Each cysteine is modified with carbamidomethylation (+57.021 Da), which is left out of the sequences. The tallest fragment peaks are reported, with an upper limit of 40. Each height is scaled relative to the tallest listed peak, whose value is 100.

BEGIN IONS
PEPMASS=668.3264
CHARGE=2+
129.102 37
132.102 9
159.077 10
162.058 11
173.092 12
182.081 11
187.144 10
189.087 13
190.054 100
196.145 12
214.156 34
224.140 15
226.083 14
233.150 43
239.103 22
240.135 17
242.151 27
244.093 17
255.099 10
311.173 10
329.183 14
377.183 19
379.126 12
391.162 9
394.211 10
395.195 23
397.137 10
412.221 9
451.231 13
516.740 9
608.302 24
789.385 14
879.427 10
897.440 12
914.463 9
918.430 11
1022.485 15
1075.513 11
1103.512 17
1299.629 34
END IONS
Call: [+42.0106]-M[+15.9949]EKKVDENATL
Probability correct: 0.98
Mods: acetylation on the N-terminus and oxidation on M1
Mass error: -0.4 ppm
Intensity explained: 36%
Bond coverage: 6 of 10
Taxon: Caenorhabditis elegans
Measured neutral mass: 1334.638 Da
Fragment assignments: 132.102 (y(1)) | 233.150 (y(2)) | 190.054 (b(1)) | 789.385 (b(6)) | 395.195 (b(6)^2) | 918.430 (b(7)) | 516.740 (b(8)^2) | 1103.512 (b(9)) | 255.099 (b(2)-64) | 162.058 (a(1)) | 1075.513 (a(9))

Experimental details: The biological material was derived from Caenorhabditis elegans. Protease used: chymotrypsin.